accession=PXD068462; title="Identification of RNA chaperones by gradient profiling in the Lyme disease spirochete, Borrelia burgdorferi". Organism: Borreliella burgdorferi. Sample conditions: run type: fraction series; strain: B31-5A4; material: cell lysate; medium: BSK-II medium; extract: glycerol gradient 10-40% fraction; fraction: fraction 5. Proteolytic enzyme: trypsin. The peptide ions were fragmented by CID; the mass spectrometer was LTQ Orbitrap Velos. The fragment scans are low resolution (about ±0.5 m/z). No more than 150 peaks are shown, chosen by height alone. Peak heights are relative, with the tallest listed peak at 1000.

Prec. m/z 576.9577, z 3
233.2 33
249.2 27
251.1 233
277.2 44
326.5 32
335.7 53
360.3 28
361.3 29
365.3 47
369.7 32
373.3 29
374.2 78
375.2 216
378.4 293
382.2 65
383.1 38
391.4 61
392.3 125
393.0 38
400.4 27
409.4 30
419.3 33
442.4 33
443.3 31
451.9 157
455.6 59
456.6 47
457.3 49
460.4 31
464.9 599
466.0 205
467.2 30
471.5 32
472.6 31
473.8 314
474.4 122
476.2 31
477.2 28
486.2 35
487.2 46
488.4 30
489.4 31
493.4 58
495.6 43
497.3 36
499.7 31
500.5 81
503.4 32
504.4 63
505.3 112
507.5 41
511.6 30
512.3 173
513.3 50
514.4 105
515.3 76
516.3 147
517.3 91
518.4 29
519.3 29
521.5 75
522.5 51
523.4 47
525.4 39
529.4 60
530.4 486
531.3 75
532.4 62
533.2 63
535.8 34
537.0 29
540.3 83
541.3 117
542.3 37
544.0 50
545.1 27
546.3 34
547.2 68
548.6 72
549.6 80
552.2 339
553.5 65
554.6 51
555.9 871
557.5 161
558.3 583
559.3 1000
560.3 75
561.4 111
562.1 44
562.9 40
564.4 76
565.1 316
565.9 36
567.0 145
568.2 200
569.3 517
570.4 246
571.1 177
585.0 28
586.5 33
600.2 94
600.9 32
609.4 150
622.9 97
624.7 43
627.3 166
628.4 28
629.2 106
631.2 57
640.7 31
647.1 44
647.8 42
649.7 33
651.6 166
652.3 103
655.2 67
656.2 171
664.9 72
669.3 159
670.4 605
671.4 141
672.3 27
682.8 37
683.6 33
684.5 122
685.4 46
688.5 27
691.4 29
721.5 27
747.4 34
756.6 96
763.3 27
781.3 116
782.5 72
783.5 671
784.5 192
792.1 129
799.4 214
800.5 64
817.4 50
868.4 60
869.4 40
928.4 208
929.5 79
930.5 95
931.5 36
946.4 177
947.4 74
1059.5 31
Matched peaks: [(512.3, "y4"), (569.3, "y5"), (670.4, "y6"), (799.4, "y7"), (946.4, "y8"), (473.8, "y8 2+"), (684.5, "b6"), (783.5, "b7"), (392.3, "b7 2+"), (930.5, "b8"), (530.4, "b9 2+"), (609.4, "b11 2+"), (756.6, "b13 2+"), (792.1, "b14 2+"), (781.3, "y7-H2O"), (464.9, "y8-H2O 2+"), (513.3, "y4 M+1"), (570.4, "y5 M+1"), (671.4, "y6 M+1"), (685.4, "b6 M+1"), (782.5, "y7-H2O M+1"), (784.5, "b7 M+1"), (800.5, "y7 M+1"), (931.5, "b8 M+1"), (947.4, "y8 M+1")]
ID: IGRDELVFETGFM(ox)AK (0.99)
PTMs: oxidation on M13
Observed mass: 1727.851 Da